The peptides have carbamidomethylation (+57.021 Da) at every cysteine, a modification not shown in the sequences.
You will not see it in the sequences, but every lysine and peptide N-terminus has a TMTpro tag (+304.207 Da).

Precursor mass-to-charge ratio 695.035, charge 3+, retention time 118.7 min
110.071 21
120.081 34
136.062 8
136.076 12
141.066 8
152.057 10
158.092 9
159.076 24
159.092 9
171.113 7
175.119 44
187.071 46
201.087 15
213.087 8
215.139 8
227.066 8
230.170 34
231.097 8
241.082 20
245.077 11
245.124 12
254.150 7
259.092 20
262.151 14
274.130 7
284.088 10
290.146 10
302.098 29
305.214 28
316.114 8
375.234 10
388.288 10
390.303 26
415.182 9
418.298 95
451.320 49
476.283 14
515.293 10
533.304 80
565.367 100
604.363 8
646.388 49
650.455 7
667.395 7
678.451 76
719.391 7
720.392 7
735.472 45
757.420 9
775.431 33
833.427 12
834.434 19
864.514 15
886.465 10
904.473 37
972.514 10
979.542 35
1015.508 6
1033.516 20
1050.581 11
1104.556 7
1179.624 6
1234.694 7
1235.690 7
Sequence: IFLGEDAEEEIGTLSR [near certain, 99%]
Modifications: only the fixed ones
Explained intensity: 80%
Backbone bonds with an ion: 15 of 15
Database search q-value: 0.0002
Protein: Retinoblastoma-like protein 2 (RBL2, Q08999)
Protein positions: 352-367
Taxon: Homo sapiens
Stretches of unproven order: none
Peak identities:
110.071 21 ?
120.081 34 imm. F
136.062 8 ?
136.076 12 ?
141.066 8 int GT-H2O
152.057 10 ?
158.092 9 y1-NH3
159.076 24 int GT
159.092 9 ?
171.113 7 int LG
175.119 44 y1
187.071 46 int GE
201.087 15 int AE
213.087 8 ?
215.139 8 int TL
227.066 8 int ED-H2O
230.170 34 ?
231.097 8 int EE-CO
241.082 20 int EE-H2O
245.077 11 int ED
245.124 12 y2-NH3
254.150 7 ?
259.092 20 int EE
262.151 14 y2
274.130 7 ?
284.088 10 int GED-H2O
290.146 10 ?
302.098 29 int GED
305.214 28 intact tag
316.114 8 int EDA
375.234 10 y3
388.288 10 ?
390.303 26 a1
415.182 9 int LGED
418.298 95 b1
451.320 49 ?
476.283 14 y4
515.293 10 y5-H2O
533.304 80 y5
565.367 100 b2
604.363 8 ?
646.388 49 y6
650.455 7 a3
667.395 7 ?
678.451 76 b3
719.391 7 ?
720.392 7 ?
735.472 45 b4
757.420 9 y7-H2O
775.431 33 y7
833.427 12 ?
834.434 19 ?
864.514 15 b5
886.465 10 y8-H2O
904.473 37 y8
972.514 10 ?
979.542 35 b6
1015.508 6 y9-H2O
1033.516 20 y9
1050.581 11 b7
1104.556 7 y10
1179.624 6 b8
1234.694 7 ?
1235.690 7 ?

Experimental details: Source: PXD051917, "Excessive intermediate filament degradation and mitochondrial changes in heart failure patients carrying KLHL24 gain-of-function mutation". Sample from Homo sapiens. The protease here was trypsin. Instrument: Orbitrap Exploris 480; fragmentation: HCD.